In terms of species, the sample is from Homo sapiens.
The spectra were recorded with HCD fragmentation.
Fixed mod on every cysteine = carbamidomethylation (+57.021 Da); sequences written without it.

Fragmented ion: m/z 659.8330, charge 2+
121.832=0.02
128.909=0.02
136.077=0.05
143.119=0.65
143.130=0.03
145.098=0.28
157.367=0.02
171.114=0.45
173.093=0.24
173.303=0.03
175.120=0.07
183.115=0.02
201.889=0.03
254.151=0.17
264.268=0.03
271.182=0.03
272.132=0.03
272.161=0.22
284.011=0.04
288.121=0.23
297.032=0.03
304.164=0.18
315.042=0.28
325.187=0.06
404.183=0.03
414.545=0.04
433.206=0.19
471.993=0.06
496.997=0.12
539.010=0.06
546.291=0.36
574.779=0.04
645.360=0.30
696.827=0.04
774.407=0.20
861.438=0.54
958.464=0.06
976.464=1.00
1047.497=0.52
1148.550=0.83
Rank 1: AVTADSEVLEER [99%]
PTMs: none
Theoretical neutral mass: 1317.6412 Da
Precursor mass error: +7.7 ppm
Share of listed intensity explained: 86%
Observed mass: 1317.651 Da
Residues whose order the peaks leave open: A1-V2
Peak annotations: 976.464: y8+; 1148.550: y10+; 143.119: a2+; 861.438: y7+; 1047.497: y9+; 171.114: b2+; 546.291: y4+; 645.360: y5+; 145.098: TA-CO internal; 173.093: TA internal; 288.121: TAD internal; 272.161: b3+; 774.407: y6+; 433.206: y3+; 304.164: y2+; 254.151: b3-H2O+; 175.120: y1+; 325.187: b4-H2O+; 574.779: y10++